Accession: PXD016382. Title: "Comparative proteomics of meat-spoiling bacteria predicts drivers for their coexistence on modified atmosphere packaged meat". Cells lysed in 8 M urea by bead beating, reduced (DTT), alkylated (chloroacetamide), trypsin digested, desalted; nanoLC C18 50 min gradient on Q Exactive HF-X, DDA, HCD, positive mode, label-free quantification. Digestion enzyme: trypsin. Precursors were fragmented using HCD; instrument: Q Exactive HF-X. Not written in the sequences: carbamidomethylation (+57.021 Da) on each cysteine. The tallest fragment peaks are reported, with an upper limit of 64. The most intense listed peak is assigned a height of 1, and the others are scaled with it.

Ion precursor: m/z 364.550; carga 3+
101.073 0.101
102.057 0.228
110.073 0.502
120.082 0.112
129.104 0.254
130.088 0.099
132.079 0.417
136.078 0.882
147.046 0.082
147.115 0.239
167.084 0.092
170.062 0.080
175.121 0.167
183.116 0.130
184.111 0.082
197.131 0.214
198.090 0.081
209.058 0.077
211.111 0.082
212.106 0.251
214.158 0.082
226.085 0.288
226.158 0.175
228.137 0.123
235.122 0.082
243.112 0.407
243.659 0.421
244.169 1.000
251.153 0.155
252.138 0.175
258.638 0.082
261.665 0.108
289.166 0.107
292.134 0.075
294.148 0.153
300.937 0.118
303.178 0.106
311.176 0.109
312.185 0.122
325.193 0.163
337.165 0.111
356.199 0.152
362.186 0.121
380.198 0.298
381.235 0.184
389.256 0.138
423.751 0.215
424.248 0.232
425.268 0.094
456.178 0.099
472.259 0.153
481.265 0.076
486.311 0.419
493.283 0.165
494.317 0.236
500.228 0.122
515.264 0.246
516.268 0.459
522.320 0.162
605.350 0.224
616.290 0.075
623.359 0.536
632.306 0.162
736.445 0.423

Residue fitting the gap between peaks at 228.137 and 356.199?
The gap amounts to 128.062; the matching residue is glutamine (Q) at residue mass 128.059.

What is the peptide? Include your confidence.
INQIELHPK
Estimated confidence: 0.99

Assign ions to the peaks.
101.07 [immonium Q] | 102.06 [immonium E] | 110.07 [immonium H] | 129.10 [y1-H2O] | 130.09 [y1-NH3] | 147.12 [y1] | 211.11 [b2-NH3] | 226.16 [y2-H2O] | 228.14 [b2] | 244.17 [y2] | 303.18 [y5-H2O^2] | 312.19 [y5^2] | 356.20 [b3] | 362.19 [internal ELH-H2O] | 380.20 [internal ELH] | 381.24 [y3] | 423.75 [y7-H2O^2] | 424.25 [y7-NH3^2] | 481.27 [y8-NH3^2] | 493.28 [internal IELH] | 494.32 [y4] | 605.35 [y5-H2O] | 623.36 [y5] | 736.45 [y6]

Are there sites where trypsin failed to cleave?
None present.

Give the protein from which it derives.
Aldo/keto reductase (CNY62_03035, A0A1D2L5Q5, Brochothrix thermosphacta), residues 159 to 167 (other genes whose proteins hold it: 1).